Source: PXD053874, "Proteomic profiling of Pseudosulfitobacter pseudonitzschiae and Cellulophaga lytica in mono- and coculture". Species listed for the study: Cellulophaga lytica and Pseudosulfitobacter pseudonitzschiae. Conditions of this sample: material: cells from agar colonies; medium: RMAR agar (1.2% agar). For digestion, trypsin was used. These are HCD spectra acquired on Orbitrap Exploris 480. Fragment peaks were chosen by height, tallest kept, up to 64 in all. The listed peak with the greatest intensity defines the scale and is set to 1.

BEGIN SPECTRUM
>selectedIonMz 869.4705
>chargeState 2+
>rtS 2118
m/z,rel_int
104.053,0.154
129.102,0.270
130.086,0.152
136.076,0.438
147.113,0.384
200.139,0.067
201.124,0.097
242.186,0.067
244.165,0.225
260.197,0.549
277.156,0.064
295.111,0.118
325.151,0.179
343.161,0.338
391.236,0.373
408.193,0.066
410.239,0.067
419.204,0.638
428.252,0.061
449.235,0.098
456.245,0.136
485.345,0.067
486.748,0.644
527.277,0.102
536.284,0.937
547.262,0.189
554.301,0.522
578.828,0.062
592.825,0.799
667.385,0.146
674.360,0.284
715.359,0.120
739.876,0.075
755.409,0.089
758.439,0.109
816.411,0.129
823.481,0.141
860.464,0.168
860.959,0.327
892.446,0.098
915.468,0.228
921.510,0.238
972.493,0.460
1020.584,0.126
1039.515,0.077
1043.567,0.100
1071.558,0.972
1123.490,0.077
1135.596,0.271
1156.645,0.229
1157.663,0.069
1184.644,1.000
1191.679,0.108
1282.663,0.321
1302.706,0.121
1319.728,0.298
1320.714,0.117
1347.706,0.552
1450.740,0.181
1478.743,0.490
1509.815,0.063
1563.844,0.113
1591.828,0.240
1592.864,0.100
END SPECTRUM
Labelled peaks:
147.113  y1
260.197  y2
391.236  y3
554.301  y4
667.385  y5
823.481  y7
1191.679  y11
1319.728  y12
419.204  b3
547.262  b4
715.359  b6
915.468  b8
972.493  b9
486.748  b9^2+
1071.558  b10
536.284  b10^2+
1184.644  b11
592.825  b11^2+
1347.706  b12
674.360  b12^2+
1478.743  b13
739.876  b13^2+
1591.828  b14
129.102  y1-H2O
130.086  y1-NH3
242.186  y2-H2O
1302.706  y12-NH3
449.235  b8-H2O^2+
527.277  b10-H2O^2+
1043.567  a10
1156.645  a11
1563.844  a14
860.464  p-H2O^2+
860.959  p-NH3^2+
201.124  internal TV
277.156  internal IY
295.111  internal YM
408.193  internal IYM
104.053  M immonium
136.076  Y immonium
Call: RFDQPATVGVIYMLK
Confidence: 0.99
Mods: none | Formula: C80H128N20O21S | Calculated mass: 1736.9284 Da | Error: -1.1 ppm | Matched intensity: 80% | Bond coverage: 10 of 14 | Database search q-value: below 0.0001 | Protein: DNA-directed RNA polymerase subunit beta (rpoB, F0RA30) | Location: 1148-1162 | Order not fixed by the main ion series: R1-D3, P5-A6, T7-V8
Likely co-fragmented peptide: EVNLFDVYTGDKLPK, 2+, precursor 869.46. Ions: y2 244.165, b3 343.161, b4 456.245, y4 485.345, y7 758.439, y8 921.510, y10 1135.596, y11 1282.663